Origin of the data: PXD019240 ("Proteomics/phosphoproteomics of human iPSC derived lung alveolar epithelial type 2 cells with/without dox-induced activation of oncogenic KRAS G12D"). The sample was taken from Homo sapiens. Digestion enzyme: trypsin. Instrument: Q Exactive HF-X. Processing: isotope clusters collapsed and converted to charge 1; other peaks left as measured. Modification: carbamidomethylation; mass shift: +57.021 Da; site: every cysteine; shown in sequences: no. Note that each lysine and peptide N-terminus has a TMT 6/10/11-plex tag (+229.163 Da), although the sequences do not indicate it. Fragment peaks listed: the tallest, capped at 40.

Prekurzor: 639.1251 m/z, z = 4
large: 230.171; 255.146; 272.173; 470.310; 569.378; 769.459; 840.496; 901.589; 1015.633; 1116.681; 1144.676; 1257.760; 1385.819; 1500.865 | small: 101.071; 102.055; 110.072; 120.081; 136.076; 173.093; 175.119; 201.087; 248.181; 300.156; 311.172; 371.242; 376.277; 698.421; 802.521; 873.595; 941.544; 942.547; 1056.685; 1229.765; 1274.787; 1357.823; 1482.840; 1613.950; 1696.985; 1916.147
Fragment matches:
y1 +R: 175.119
y2 +P: 272.173
y3 +V: 371.242
y4 +V: 470.310
y5 +V: 569.378
y6 +E: 698.421
y7 +A: 769.459
y8 +A: 840.496
y9 +T: 941.544
b4: 802.521
b5 +V: 901.589
b6 +N: 1015.633
b7 +E: 1144.676
b8 +L: 1257.760
b9 +Q: 1385.819
y2-NH3: 255.146
b10-NH3: 1482.840
a5: 873.595
a7: 1116.681
a8: 1229.765
a9: 1357.823
internal TA: 173.093
internal AE: 201.087
internal AEV: 300.156
imm. Q: 101.071
imm. E: 102.055
intact tag: 230.171
Interpretation: GGKTVNELQNLTAAEVVVPR, probability 0.99
Theoretical neutral mass: 2552.4692 Da; Precursor error: +0.8 ppm; Share of listed intensity explained: 80%; Bonds covered: 15 of 19; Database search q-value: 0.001; Species: Homo sapiens